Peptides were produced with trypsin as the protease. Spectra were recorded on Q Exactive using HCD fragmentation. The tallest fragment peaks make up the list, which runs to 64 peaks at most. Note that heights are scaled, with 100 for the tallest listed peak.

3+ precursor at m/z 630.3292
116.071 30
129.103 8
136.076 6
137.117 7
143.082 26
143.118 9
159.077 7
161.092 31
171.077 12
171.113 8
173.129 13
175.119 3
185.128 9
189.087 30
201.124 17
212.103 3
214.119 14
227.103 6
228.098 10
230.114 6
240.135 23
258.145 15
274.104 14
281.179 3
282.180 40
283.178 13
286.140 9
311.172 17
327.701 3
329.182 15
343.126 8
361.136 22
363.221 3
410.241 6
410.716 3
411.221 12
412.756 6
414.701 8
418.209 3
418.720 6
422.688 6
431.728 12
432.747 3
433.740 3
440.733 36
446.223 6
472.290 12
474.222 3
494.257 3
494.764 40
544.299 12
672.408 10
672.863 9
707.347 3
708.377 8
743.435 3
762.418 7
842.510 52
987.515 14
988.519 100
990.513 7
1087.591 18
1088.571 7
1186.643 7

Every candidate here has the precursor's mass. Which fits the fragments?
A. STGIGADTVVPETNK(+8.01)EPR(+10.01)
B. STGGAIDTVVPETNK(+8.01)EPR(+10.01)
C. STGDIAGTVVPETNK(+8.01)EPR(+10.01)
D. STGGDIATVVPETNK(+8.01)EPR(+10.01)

The peptide is STGDIAGTVVPETNK(+8.01)EPR(+10.01) (C). Ion types: b and y; matched: 10 for A, 10 for B, 14 for C and 10 for D.

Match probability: 0.99
Peak identities:
  159.077 int TG
  161.092 a2
  171.077 b2-H2O
  173.129 int TV-CO
  185.128 y1
  189.087 b2
  201.124 int TV
  212.103 int AGT-H2O
  227.103 int PE
  228.098 b3-H2O
  230.114 int AGT
  240.135 int GTV-H2O
  258.145 int GTV
  274.104 int TGD
  282.180 y2
  286.140 int GDI
  329.182 int AGTV
  343.126 b4-H2O
  361.136 b4
  411.221 y3
  446.223 a5
  474.222 b5
  494.764 y8++
  544.299 y9++
  672.863 y12++
  707.347 int PETNK(+8.01)E
  708.377 y13++
  762.418 y6
  988.519 y8
  1087.591 y9
  1186.643 y10